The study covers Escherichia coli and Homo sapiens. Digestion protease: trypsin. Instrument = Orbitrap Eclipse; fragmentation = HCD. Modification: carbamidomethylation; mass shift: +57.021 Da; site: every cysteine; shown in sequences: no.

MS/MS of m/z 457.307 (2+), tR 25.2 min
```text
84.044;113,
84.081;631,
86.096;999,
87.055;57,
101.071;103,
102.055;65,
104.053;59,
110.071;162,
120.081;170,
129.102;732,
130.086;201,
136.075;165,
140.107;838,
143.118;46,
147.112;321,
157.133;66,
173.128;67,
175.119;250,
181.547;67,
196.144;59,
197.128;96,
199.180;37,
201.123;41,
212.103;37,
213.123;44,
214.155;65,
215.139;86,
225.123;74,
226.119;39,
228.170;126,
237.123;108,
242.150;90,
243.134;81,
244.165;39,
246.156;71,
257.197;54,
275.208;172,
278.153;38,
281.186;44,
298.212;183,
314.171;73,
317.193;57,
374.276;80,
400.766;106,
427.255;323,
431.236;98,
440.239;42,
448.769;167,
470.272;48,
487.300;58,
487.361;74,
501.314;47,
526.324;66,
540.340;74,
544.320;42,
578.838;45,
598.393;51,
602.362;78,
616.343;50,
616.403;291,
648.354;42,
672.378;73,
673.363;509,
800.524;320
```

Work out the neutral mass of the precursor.
Multiplying (m/z − 1.00728) by 2 gives a neutral mass of 912.599 Da.

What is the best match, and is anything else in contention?
* IK[+56.0262]EIVKK 0.90

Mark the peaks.
147.112 (y1) | 275.208 (y2) | 374.276 (y3) | 487.361 (y4) | 616.403 (y5) | 800.524 (y6) | 400.766 (y6^2+) | 298.212 (b2) | 427.255 (b3) | 540.340 (b4) | 129.102 (y1-H2O) | 130.086 (y1-NH3) | 257.197 (y2-H2O) | 598.393 (y5-H2O) | 281.186 (b2-NH3) | 526.324 (int(K[+56.0262]EIV)) | 84.044 (imm(E-H2O)) | 84.081 (imm(K-NH3)) | 86.096 (imm(L/I)) | 102.055 (imm(E))

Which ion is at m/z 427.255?
At m/z 427.255: b3, corresponding to the first 3 residues (IKE), charge 1+.